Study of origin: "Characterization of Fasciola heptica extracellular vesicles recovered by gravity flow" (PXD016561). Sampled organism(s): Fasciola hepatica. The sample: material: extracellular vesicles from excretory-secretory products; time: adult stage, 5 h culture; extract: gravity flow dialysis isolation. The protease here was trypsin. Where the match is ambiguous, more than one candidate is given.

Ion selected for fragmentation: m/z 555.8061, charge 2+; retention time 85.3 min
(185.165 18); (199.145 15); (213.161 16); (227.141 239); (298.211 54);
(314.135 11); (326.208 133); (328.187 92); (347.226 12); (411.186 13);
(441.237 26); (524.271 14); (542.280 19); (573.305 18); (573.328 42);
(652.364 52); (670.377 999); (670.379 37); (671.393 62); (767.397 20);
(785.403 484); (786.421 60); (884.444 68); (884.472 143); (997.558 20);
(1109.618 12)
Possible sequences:
#1 [Acetyl]-ALVDPPESLK	high
Calculated mass: 1109.5968 Da; Explained intensity: 90%; Cleavages seen: 6 of 9; Organism: Fasciola hepatica; Neutral mass: 1109.598 Da; Order not shown by the fragments: P6-E7, S8-K10
Peaks accounted for: 185.165: int LV-CO | 199.145: a2 | 213.161: int LV | 227.141: b2 | 298.211: a3 | 314.135: int PES | 326.208: b3 | 328.187: int LVD | 347.226: y3 | 411.186: int PPES | 441.237: b4 | 524.271: int PPESL | 573.328: y5 | 652.364: y6-H2O | 670.377: y6 | 767.397: y7-H2O | 785.403: y7 | 884.472: y8 | 997.558: y9